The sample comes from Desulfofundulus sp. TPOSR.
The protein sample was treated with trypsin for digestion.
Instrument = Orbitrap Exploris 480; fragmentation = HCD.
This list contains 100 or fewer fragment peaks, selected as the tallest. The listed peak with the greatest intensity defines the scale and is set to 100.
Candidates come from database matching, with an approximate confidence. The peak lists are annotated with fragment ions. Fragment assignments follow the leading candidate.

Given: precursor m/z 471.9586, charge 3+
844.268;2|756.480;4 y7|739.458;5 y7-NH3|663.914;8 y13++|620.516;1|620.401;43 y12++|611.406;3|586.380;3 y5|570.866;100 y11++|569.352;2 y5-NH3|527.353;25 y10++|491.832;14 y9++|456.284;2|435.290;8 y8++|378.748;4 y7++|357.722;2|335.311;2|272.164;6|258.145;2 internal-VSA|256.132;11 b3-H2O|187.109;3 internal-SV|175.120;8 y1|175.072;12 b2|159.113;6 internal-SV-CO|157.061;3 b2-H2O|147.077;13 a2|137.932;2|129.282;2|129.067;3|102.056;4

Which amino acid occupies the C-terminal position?
Arginine (R).

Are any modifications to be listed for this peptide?
None.

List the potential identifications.
SSVSALLAVALARR
How sure: 99%

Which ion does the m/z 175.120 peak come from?
It is y1 at m/z 175.120: the last residue (R), charge 1+.

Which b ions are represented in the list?
b2.